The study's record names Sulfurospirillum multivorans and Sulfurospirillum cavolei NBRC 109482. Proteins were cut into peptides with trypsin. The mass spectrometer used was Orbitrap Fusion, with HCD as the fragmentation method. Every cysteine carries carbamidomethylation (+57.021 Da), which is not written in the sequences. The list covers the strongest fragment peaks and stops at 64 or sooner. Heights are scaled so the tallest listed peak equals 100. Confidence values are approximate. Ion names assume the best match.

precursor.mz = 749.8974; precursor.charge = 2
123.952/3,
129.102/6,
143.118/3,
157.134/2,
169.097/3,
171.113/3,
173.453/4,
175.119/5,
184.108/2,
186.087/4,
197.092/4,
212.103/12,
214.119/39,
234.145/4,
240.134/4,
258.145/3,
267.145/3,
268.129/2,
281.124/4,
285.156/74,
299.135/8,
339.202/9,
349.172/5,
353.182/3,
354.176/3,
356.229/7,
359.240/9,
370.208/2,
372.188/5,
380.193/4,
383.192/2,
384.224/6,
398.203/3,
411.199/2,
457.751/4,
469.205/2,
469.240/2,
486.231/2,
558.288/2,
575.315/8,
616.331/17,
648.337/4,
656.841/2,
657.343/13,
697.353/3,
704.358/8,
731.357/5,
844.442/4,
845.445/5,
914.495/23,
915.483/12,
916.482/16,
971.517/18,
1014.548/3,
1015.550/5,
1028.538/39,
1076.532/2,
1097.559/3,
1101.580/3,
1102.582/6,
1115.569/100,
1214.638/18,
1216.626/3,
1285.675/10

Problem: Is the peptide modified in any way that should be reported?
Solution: None.

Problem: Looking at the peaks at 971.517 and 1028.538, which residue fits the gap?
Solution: The step is 57.021; glycine (G) has residue mass 57.021 and matches it.

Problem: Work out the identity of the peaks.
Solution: y1 = 175.12 | y3 = 359.24 | y5 = 575.32 | y6 = 704.36 | y8 = 914.50 | y8^2+ = 457.75 | y9 = 971.52 | y10 = 1028.54 | y11 = 1115.57 | y11^2+ = 558.29 | y12 = 1214.64 | y13 = 1285.68 | b2 = 214.12 | b3 = 285.16 | b4 = 384.22 | y11-H2O = 1097.56 | b2-NH3 = 197.09 | b3-H2O = 267.15 | b3-NH3 = 268.13 | a4 = 356.23 | internal AV-CO = 143.12 | internal AV = 171.11 | internal NA = 186.09 | internal GGP = 212.10 | internal AVS-H2O = 240.13 | internal AVS = 258.15 | internal SGGP = 299.14 | internal NAVS = 372.19

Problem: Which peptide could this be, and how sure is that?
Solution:
1) VNAVSGGPIETDALR | 99%

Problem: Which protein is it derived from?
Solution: 7-alpha-hydroxysteroid dehydrogenase (CFH80_02350, A0A2D3WK59, Sulfurospirillum cavolei), residues 185 to 199; it is shared, with other genes numbering 1.

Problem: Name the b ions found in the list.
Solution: b2, b3 and b4.

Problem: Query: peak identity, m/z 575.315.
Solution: m/z 575.315 is labelled y5, which refers to the last 5 residues (TDALR), charge 1+.